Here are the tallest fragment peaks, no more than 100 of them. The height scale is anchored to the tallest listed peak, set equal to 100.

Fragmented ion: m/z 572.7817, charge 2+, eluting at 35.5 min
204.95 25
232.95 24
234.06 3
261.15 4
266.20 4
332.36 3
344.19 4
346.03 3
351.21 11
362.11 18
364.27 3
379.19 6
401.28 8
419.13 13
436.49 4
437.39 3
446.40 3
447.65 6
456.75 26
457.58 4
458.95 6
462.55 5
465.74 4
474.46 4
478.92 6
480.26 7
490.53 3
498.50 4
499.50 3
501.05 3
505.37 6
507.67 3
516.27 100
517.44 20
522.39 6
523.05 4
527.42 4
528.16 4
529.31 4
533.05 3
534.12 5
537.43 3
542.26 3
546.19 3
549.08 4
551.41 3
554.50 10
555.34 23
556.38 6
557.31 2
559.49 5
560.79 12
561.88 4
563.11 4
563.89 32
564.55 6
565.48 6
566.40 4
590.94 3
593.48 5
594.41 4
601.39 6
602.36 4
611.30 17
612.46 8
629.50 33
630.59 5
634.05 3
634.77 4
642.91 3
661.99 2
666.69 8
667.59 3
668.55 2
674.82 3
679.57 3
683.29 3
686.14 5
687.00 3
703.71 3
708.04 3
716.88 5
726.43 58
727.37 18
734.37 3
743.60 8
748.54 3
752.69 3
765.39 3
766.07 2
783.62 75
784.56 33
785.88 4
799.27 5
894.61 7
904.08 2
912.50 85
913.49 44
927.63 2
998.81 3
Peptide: TMEGPLPSNAK - 99%
Chemical formula: C48H81N13O17S
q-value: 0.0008
From protein: RNA exonuclease 5 (REXO5, Q96IC2)
Assigned peaks: a2 = 204.95, b2 = 232.95, y3 = 332.36, b3-H2O = 344.19, b3 = 362.11, b4 or y4 = 419.13, y9²⁺ = 456.75, y5 = 516.27, y5 isotope = 517.44, precursor-H2O²⁺ = 563.89, b6-H2O or y6-H2O = 611.30, y6 = 629.50, y6 isotope = 630.59, y7 = 726.43, y7 isotope = 727.37, y8 = 783.62, y8 isotope = 784.56, y9 = 912.50, y9 isotope = 913.49

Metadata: The sample was obtained from Homo sapiens. The proteins had been digested by trypsin. Mass spectrometer LTQ Orbitrap Velos, fragmentation CID. Fragment masses are of low resolution, good to about 0.5 m/z.